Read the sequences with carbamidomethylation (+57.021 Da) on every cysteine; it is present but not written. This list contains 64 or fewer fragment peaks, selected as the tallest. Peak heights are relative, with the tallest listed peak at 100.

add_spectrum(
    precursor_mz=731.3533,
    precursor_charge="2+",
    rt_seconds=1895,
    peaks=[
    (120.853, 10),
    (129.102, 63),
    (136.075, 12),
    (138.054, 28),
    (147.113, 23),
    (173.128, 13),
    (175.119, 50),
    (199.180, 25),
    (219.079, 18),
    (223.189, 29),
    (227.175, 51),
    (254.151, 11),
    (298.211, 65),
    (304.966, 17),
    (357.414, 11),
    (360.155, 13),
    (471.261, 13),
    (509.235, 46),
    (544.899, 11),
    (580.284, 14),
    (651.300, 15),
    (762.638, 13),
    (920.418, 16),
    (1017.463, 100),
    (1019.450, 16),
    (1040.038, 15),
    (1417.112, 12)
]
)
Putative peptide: LLAM(ox)PPNETCTAK
Estimated confidence: confident
Next best: none
Modified residues: oxidation on M4 | Elemental formula: C61H104N16O21S2 | Theoretical neutral mass: 1460.7003 Da | Precursor mass error: -5.7 ppm | Explained intensity: 57% | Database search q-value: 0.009 | Protein's organism: Mus musculus | Precursor neutral mass: 1460.692 Da | Residues whose order the peaks leave open: P6-A12
Interpreted peaks: 1017.463 is y9, 298.211 is b3, 129.102 is y1-H2O, 227.175 is b2, 509.235 is y9(2+), 199.180 is a2, 147.113 is y1, 219.079 is int(AM(ox)), 920.418 is y8

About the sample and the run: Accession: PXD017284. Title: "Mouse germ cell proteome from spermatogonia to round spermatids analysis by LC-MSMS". This sample is of Mus musculus origin. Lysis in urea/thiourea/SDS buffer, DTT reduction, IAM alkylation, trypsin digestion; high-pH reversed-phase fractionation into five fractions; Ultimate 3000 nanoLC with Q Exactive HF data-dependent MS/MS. Sample details: material: male germ cells; fraction: fraction 3. The digestion used trypsin. Tandem mass spectra were obtained on Q Exactive HF by means of HCD fragmentation.